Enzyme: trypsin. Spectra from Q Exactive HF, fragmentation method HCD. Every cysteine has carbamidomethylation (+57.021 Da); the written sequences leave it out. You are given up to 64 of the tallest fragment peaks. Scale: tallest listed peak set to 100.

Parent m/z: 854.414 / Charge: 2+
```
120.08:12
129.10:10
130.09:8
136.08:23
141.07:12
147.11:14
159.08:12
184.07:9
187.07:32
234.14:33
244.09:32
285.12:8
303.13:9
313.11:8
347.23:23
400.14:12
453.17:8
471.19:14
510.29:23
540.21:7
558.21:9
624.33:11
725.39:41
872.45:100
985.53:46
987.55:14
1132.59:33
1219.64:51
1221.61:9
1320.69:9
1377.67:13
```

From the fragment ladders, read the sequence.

Taking the precursor at m/z 854.414 with its charge of 2+, we get a neutral mass of 1706.813 Da.

Start at 19.018 (water plus a proton) and follow the y series from the C-terminus:
y1 147.11: +128.09 = K
y2 234.14: +87.03 = S
y3 347.23: +113.09 = L/I
y4 510.29: +163.06 = Y
y5 624.33: +114.04 = N
y6 725.39: +101.06 = T
y7 872.45: +147.06 = F
y8 985.53: +113.08 = L/I
y9 1132.59: +147.06 = F
y10 1219.64: +87.05 = S
y11 1320.69: +101.05 = T
Between the last y ion and the whole peptide (MH+): 387.13 = an unread stretch

b series read N-terminus first; origin at a proton (1.007):
b ion 187.07: +186.06 = a gap consistent with W, or A + D, or E + G
b ion 244.09: +57.02 = G

From b 244.09, y 1320.69 and the neutral mass: 144.05 = a gap consistent with G + S

Putting the steps together: [186.06 Da]G[144.05 Da]TSFLFTNYLSK. This is not a full sequence. Any L could be I.

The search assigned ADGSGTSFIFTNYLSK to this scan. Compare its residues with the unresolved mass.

186.06 Da is AD, whose residues add up to 186.064.
144.05 Da is SG, whose residues add up to 144.053.
Calculated mass 1706.815 Da; observed 1706.813 Da.

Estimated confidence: confident
Interpreted peaks: 120.08: imm. F; 129.10: y1-H2O; 130.09: y1-NH3; 136.08: imm. Y; 147.11: y1; 159.08: a2; 187.07: b2; 234.14: y2; 244.09: b3; 303.13: internal-GSGT; 313.11: b4-H2O; 347.23: y3; 471.19: b6-H2O; 510.29: y4; 558.21: b7-H2O; 624.33: y5; 725.39: y6; 872.45: y7; 985.53: y8; 1132.59: y9; 1219.64: y10; 1320.69: y11